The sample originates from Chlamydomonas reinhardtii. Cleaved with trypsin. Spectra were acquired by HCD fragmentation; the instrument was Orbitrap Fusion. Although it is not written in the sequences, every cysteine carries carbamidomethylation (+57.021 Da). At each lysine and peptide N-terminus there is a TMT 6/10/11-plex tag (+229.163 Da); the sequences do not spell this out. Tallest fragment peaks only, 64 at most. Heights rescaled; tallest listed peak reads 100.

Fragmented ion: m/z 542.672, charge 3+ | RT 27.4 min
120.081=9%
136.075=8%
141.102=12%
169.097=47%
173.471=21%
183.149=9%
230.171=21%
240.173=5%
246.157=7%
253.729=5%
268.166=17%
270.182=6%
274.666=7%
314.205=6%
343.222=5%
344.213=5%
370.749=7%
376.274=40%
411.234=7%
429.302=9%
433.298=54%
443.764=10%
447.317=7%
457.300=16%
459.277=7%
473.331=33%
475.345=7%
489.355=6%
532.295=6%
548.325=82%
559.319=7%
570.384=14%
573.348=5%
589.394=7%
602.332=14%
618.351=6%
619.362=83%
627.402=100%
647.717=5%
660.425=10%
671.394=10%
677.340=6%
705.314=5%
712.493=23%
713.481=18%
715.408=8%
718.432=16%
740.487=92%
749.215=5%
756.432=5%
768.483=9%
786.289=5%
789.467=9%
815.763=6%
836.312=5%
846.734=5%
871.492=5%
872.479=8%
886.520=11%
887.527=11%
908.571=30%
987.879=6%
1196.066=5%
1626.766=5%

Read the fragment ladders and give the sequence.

The 3+ precursor at m/z 542.672 corresponds to a neutral mass of 1624.994 Da.

Series: y; read from: C-terminus; start: water plus a proton (19.018):
y1 376.274: +357.256 = K(+229.16)
y2 433.298: +57.024 = G
y3 548.325: +115.027 = tentatively D
y4 619.362: +71.037 = A
y5 718.432: +99.070 = V
y6 789.467: +71.035 = A
y7 886.520: +97.053 = P
Delta (MH+ - last y): 739.48 = residues left unassigned

b series read N-terminus first; origin at a proton (1.007):
b 344.213: +343.206 = tentatively N, or G + G, after taking off the terminal +229.16
b 457.300: +113.087 = L/I
b 570.384: +113.084 = L/I
b 627.402: +57.018 = G
b 740.487: +113.085 = L/I
b 908.571: +168.084 = perhaps A + P (order unknown)

What the steps support is {343.206}LLGLPAVA{115.027}GK; they leave the rest open. L stands for leucine or isoleucine, which have the same mass.

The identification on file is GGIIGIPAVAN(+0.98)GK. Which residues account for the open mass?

343.206: (+229.16)-GG, 343.206 by calculation
115.027: N(+0.98), 115.027 by calculation
Its calculated mass is 1624.992 Da, and the precursor gives 1624.994.

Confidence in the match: 0.99
Peak assignments:
141.102 internal-PA-CO
169.097 internal-PA
230.171 intact tag
268.166 internal-GIP
274.666 y3^2+
344.213 b2
376.274 y1
429.302 a3
433.298 y2
443.764 y7^2+
457.300 b3
548.325 y3
570.384 b4
602.332 y4-NH3
619.362 y4
627.402 b5
712.493 a6
718.432 y5
740.487 b6
789.467 y6
886.520 y7
887.527 y7 isotope
908.571 b8